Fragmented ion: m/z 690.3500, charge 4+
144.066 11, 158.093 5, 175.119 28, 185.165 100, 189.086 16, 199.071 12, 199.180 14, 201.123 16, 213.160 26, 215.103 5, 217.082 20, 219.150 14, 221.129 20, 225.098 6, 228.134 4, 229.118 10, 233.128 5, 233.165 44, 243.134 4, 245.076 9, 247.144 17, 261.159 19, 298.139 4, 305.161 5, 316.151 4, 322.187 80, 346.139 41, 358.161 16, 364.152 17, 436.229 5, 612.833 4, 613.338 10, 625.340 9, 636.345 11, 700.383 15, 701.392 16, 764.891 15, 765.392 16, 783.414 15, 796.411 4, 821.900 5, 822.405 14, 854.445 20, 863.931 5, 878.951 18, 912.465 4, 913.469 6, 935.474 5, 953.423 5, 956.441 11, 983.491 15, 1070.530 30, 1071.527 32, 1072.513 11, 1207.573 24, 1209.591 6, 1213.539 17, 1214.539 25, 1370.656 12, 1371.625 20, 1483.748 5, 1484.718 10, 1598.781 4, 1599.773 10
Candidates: {"LVDTFLEDVKN(deam)LYHSEAFSINFR": "leaning"}
Neutral mass: 2757.371 Da
Annotation: 175.119: y1 | 322.187: y2 | 436.229: y3 | 636.345: y5 | 783.414: y6 | 854.445: y7 | 983.491: y8 | 1070.530: y9 | 1207.573: y10 | 1370.656: y11 | 1483.748: y12 | 1598.781: y13 | 863.931: y14^2 | 913.469: y15^2 | 213.160: b2 | 158.093: y1-NH3 | 305.161: y2-NH3 | 765.392: y6-H2O | 185.165: a2 | 189.086: internal-DT-CO | 199.071: internal-DT-H2O | 201.123: internal-SI | 215.103: internal-VD | 217.082: internal-DT | 225.098: internal-HS | 228.134: internal-IN | 229.118: internal-N(deam)L | 233.165: internal-FL-CO | 243.134: internal-LE | 245.076: internal-ED | 261.159: internal-FL | 298.139: internal-VDT-H2O | 316.151: internal-VDT | 346.139: internal-DTF-H2O | 358.161: internal-LED | 364.152: internal-DTF | 1071.527: y9 M+1

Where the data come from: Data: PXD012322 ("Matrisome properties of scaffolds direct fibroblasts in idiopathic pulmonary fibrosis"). The specimen is from Homo sapiens. Recorded for this sample: clinical group: healthy. Digestion enzyme: trypsin. Peptides were fragmented with HCD and the spectra were recorded on Q Exactive.